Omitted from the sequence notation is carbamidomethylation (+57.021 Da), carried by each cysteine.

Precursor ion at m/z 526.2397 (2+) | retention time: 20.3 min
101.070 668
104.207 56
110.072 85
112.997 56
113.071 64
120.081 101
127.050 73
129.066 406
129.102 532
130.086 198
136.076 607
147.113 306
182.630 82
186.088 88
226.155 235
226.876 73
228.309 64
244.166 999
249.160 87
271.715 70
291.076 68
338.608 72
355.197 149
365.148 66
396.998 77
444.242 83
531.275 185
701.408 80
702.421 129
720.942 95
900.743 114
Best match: GAGGDYSAEPK
Confidence: confident
Elemental formula: C44H66N12O18 | Calculated mass: 1050.4618 Da | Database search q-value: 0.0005 | Protein match: Leucine--tRNA ligase (leuS, A0AAE6M7K1) | Residues: 386-396 | Neutral mass: 1050.465 Da | Order not shown by the fragments: G1-A2, G4-Y6, A8-E9
Matched peaks:
a2	101.070
b2	129.066
y1-H2O	129.102
y1-NH3	130.086
imm. Y	136.076
y1	147.113
b3	186.088
y2-H2O	226.155
y2	244.166
y3-H2O	355.197
y4	444.242
y5	531.275

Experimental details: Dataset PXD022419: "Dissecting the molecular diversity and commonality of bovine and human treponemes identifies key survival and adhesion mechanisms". Sample conditions: material: cell pellet. Peptides were produced with trypsin as the protease. Tandem mass spectra were obtained on Q Exactive.